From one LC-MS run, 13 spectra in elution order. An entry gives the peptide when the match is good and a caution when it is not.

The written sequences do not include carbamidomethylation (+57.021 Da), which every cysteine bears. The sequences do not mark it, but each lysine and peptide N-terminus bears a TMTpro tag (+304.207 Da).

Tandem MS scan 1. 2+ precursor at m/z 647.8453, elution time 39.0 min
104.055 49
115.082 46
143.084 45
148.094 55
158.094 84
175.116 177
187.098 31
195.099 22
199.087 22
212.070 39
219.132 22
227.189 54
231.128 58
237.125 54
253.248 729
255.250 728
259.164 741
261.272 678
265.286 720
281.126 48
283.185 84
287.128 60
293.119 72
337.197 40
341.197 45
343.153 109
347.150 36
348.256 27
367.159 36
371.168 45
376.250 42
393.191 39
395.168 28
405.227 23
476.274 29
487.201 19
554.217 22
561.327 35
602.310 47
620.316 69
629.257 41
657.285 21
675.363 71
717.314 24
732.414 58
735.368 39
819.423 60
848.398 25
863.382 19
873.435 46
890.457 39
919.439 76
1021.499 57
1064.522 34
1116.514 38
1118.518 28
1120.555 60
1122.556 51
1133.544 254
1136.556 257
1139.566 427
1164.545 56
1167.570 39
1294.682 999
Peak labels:
104.055,immonium M
158.094,y1-NH3
175.116,y1
348.256,a1
376.250,b1
405.227,y3
561.327,b3
602.310,y6-H2O
620.316,y6
675.363,b4
819.423,b6
848.398,y8
873.435,b7-NH3
890.457,b7
919.439,y9
1021.499,b8
1120.555,b9
1294.682,precursor
Possible identities:
1) AANNGSAMVR: probable, 90%
Error: -1.8 ppm; Bond coverage: 8 of 9

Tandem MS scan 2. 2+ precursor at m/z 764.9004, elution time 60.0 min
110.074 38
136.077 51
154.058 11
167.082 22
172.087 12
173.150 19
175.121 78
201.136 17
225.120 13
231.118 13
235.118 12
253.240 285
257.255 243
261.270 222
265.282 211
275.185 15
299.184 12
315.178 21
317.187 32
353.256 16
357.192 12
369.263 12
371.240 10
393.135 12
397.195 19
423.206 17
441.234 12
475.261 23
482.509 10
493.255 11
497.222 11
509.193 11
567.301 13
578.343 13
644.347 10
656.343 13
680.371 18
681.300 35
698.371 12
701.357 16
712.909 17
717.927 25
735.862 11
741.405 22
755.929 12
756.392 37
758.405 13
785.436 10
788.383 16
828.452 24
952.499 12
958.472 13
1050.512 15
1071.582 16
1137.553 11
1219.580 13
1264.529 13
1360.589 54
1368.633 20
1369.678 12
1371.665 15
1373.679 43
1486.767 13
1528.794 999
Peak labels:
136.077,immonium Y
175.121,y1
475.261,y4
578.343,b3
701.357,y6
741.405,b4
756.392,precursor-NH3^2+
788.383,y7
828.452,b5
1050.512,y9
1137.553,y10
1528.794,precursor
Possible identities:
1) SSVYSPESNVR: probable, 90%
Error: +0.6 ppm; Bond coverage: 7 of 10

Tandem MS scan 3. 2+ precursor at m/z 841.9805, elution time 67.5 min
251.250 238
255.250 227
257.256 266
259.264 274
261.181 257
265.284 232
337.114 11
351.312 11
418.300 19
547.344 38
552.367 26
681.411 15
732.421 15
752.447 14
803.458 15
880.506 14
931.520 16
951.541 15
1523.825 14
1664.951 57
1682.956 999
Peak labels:
418.300,b1
547.344,b2
552.367,y2
681.411,y3
732.421,b4
752.447,y4
803.458,b5
880.506,y5
931.520,b6
951.541,y6
1682.956,precursor
Possible identities:
1) LEGQAQAETK: probable, 90%
Error: -1.9 ppm; Bond coverage: 7 of 9

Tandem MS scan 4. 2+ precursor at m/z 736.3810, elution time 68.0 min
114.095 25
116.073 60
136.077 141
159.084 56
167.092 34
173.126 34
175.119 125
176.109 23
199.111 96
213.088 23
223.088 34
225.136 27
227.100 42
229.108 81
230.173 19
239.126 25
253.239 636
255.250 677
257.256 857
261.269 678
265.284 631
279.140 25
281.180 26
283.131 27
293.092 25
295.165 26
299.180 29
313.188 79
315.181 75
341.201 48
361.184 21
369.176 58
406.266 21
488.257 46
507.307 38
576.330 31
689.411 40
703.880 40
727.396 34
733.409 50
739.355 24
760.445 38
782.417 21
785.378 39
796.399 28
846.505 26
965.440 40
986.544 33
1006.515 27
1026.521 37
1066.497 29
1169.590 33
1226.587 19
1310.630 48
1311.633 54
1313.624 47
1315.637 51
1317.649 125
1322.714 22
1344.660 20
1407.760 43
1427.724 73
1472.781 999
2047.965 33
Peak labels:
136.077,immonium Y
175.119,y1
406.266,b1
507.307,b2
733.409,b4
739.355,y5
846.505,b5
965.440,y7
1006.515,b6
1066.497,y8
1169.590,b7
Possible identities:
1) TTPEICYQR: probable, 90%
Error: +0.9 ppm; Bond coverage: 7 of 8

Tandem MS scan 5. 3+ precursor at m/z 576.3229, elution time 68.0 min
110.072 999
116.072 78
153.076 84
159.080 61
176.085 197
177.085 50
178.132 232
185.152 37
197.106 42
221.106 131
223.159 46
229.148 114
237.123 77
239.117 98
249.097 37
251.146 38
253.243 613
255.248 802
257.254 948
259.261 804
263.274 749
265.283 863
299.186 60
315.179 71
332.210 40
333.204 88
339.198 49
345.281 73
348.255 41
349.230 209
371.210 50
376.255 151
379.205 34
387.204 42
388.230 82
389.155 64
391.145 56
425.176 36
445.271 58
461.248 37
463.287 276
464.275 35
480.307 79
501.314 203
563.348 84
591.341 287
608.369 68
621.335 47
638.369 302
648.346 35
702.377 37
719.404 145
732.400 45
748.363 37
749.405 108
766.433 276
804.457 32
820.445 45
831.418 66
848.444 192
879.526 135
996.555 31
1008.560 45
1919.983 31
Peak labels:
110.072,immonium H
348.255,a1
371.210,y3-NH3
376.255,b1
388.230,y3
445.271,b2-H2O
463.287,b2
501.314,y4
563.348,a3
591.341,b3
621.335,y5-NH3
638.369,y5
702.377,b4-NH3
719.404,b4
749.405,y6-NH3
766.433,y6
820.445,a5
831.418,b5-NH3
848.444,b5
879.526,y7
1008.560,y8
Possible identities:
1) ASQQEIQHIVNR: secure, 99%
Error: +1.3 ppm; Bond coverage: 9 of 11

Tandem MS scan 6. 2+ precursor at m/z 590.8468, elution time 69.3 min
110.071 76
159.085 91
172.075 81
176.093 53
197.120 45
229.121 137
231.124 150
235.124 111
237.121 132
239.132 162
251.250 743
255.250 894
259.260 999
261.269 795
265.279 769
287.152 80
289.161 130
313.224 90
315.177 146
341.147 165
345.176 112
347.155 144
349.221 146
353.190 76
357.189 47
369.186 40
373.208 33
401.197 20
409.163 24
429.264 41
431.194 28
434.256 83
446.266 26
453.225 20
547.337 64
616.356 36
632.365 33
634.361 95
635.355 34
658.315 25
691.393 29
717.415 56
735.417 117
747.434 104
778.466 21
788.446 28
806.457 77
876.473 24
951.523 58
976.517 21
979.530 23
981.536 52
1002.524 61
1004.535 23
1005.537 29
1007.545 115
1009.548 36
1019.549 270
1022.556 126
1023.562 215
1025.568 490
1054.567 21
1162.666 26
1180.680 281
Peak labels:
434.256,b1
446.266,y4
547.337,b2
616.356,b3-H2O
634.361,b3
717.415,b4-H2O
735.417,b4
747.434,y7
788.446,b5-H2O
806.457,b5
1180.680,precursor
Possible identities:
1) ELSTAISR: probable, 90%
Error: +0.6 ppm; Bond coverage: 5 of 7

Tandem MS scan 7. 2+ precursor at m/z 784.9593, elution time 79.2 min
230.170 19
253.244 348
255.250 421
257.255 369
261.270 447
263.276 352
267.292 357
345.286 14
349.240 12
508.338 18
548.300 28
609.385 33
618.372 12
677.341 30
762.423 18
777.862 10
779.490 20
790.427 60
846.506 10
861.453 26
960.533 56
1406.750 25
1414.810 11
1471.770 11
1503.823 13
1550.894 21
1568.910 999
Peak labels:
508.338,y2
548.300,b2
609.385,y3
677.341,b3
779.490,y5
790.427,b4
861.453,b5
960.533,b6
1568.910,precursor
Possible identities:
1) QDEIAVTGK: probable, 90%
Error: -1.7 ppm; Bond coverage: 6 of 8

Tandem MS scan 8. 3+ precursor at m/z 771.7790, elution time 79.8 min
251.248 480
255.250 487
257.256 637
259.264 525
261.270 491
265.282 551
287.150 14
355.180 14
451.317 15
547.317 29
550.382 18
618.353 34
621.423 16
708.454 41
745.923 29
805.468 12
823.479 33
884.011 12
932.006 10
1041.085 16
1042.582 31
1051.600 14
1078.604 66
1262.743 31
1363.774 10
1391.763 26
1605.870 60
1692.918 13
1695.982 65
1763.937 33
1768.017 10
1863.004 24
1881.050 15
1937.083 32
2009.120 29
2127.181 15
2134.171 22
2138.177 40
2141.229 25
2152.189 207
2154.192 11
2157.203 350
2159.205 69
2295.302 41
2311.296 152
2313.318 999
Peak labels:
451.317,y1
547.317,b3
550.382,y2
618.353,b4
621.423,y3
708.454,y4
745.923,b9^2+
805.468,y5-H2O
823.479,y5
884.011,y11^2+
932.006,b13^2+
1051.600,y7
1262.743,b7
1363.774,a8
1391.763,b8
1605.870,b10
1692.918,b11
1695.982,y10
1763.937,b12
1863.004,b13
1881.050,y12
2313.318,precursor
Possible identities:
1) AGNAPKDEVDSAVK: probable, 90%
Error: -0.3 ppm; Bond coverage: 10 of 13

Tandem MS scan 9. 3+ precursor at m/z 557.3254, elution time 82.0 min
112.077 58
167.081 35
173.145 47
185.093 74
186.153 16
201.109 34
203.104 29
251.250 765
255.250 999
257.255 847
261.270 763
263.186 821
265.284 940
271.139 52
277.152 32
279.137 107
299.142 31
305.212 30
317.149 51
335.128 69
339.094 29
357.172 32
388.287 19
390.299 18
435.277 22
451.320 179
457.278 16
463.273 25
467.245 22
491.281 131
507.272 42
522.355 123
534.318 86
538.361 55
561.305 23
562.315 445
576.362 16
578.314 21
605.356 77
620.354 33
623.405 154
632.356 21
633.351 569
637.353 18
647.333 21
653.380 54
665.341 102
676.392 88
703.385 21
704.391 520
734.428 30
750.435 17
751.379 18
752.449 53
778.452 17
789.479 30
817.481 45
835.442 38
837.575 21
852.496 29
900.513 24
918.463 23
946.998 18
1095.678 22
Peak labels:
305.212,intact tag
451.320,y1
491.281,b2
522.355,y2
534.318,a3
562.315,b3
605.356,a4
623.405,y3
633.351,b4
676.392,a5
704.391,b5
752.449,y4
789.479,a6
817.481,b6
900.513,b7-H2O
Possible identities:
1) GEAAALTETAK: secure, 99%
Error: +0.0 ppm; Bond coverage: 9 of 10

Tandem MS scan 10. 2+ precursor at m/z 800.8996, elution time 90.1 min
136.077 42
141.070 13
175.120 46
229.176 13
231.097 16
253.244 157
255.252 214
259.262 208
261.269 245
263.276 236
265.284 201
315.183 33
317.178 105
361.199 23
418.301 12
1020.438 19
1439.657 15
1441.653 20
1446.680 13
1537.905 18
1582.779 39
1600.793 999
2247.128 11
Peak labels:
136.077,immonium Y
175.120,y1
361.199,y2
418.301,b1
1020.438,y8
1600.793,precursor
Possible identities:
1) LYGTNEEEWR: probable, 90%
Error: -0.5 ppm; Bond coverage: 4 of 9

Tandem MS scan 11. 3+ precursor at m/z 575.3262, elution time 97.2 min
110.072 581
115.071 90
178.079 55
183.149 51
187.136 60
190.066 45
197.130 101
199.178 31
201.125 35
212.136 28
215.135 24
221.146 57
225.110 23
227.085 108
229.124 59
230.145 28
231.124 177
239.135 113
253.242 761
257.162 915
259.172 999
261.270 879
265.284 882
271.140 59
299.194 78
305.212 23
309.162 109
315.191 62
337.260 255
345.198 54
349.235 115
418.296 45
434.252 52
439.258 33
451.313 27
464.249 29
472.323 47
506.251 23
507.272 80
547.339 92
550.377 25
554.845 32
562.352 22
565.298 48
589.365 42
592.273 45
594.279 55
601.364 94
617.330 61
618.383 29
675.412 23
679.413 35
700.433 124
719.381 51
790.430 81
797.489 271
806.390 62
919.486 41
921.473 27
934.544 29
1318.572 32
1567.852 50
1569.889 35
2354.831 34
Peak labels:
110.072,immonium H
305.212,intact tag
418.296,b1
464.249,b6^2+
472.323,y4
547.339,b2
601.364,y5
618.383,b3
675.412,b4
700.433,y6
790.430,b5
797.489,y7
934.544,y8
Possible identities:
1) LEAGDHPVELLAR: secure, 99%
Error: -1.2 ppm; Bond coverage: 9 of 12

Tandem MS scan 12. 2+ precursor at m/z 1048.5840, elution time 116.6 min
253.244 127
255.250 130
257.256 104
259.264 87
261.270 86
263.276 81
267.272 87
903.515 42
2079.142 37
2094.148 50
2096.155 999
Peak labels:
903.515,b5
2096.155,precursor
Possible identities:
1) EQVLEPMLNGTEK: uncertain, 60%

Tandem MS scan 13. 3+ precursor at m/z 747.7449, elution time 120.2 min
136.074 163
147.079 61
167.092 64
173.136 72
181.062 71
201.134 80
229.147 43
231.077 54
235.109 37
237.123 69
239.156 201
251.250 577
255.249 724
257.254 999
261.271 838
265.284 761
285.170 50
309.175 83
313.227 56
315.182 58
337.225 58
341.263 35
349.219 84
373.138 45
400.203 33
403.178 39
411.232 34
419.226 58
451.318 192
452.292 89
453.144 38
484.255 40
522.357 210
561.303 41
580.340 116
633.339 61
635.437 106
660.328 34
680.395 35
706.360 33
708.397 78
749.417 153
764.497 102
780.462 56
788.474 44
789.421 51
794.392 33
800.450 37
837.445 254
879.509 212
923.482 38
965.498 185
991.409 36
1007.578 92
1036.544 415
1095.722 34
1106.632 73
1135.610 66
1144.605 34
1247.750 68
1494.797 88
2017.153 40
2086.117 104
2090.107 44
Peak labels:
451.318,y1
522.357,y2
580.340,b2
635.437,y3
680.395,a3
708.397,b3
764.497,y4
837.445,b4
879.509,y5
965.498,b5
1007.578,y6
1036.544,b6
1106.632,y7
1135.610,b7
Possible identities:
1) FQQEQAVVQDELAK: probable, 90%
Error: -7.5 ppm; Bond coverage: 12 of 13

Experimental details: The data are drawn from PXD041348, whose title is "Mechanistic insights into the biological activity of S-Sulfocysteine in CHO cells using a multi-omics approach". Derived from Cricetulus griseus. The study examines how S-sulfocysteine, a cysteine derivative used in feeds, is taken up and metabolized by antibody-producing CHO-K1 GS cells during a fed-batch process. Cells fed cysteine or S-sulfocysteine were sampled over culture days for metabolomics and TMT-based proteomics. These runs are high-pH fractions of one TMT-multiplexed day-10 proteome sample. The sample: run type: fraction series; strain: CHO-K1 GS; material: cells; extract: tryptic peptides, high pH reversed-phase fraction; fraction: fraction 2. The digesting enzyme was trypsin. Instrument: timsTOF Pro.